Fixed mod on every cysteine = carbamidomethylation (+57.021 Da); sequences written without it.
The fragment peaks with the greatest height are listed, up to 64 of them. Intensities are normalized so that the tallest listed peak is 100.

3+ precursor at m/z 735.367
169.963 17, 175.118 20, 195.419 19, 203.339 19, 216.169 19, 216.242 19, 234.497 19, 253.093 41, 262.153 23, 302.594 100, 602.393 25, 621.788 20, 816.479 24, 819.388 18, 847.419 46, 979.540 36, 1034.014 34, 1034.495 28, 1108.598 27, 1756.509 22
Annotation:
| m/z | ion |
|---|---|
| 175.118 | y1 +R |
| 262.153 | y2 +S |
| 602.393 | y5 +KIV |
| 816.479 | y7 +VD |
| 979.540 | y8 +Y |
| 1108.598 | y9 +E |
| 1034.014 | y17++ |
| 253.093 | b2 +HD |
Best candidate: HDISEEEQKEYVDKIVSR, 90%
Modifications: none; Elemental formula: C94H150N26O35; Theoretical neutral mass: 2203.0757 Da; Share of listed intensity explained: 40%; Source protein: Mannitol-1-phosphate 5-dehydrogenase (ASPBRDRAFT_117349, A0A1L9UX80); Position in protein: 264-281; Species: Aspergillus brasiliensis; Neutral mass: 2203.079 Da; Order not fixed by the main ion series: I3-K9, V12-D13, K14-V16

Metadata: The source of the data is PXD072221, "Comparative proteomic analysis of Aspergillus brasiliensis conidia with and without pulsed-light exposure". Organism: Aspergillus brasiliensis CBS 101740. Proteins briefly migrated in SDS-PAGE, excised as a single band, cysteines alkylated, trypsin digested; label-free LC-MS/MS on a Q Exactive HF. Sample conditions: strain: CBS 101740; material: conidia; treatment: untreated control; dose: 0 J/cm2. Digestion: trypsin. The mass spectrometer used for acquisition was Q Exactive HF.